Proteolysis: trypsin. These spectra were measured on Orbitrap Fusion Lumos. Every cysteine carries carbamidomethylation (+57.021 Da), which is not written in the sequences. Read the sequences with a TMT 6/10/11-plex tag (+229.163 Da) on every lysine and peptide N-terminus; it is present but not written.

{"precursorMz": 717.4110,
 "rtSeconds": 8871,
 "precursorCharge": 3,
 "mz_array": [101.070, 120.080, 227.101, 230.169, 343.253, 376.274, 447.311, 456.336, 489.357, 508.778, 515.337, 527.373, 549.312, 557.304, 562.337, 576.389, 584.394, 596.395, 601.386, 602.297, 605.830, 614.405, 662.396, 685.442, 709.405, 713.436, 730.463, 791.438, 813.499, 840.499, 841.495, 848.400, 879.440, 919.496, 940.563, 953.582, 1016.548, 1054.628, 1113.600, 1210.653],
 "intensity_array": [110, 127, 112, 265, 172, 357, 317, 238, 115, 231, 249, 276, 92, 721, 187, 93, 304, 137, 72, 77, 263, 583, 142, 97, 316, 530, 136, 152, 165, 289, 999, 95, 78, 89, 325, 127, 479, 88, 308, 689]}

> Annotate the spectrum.
101.070  Q immonium
120.080  F immonium
230.169  cleaved tag
343.253  b1
456.336  b2
508.778  y9 2+
527.373  b3
549.312  y5
557.304  y10 2+
584.394  b4
605.830  y11 2+
662.396  y6
685.442  a5
713.436  b5
791.438  y7
813.499  a6
841.495  b6
919.496  y8
940.563  b7
1016.548  y9
1113.600  y10
1210.653  y11

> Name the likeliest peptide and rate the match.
{"LLAGEQVPPPQELGGLFR": "confident, 99%"}

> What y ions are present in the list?
y5, y6, y7, y8, y9, y10 and y11.

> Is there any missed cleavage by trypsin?
Zero.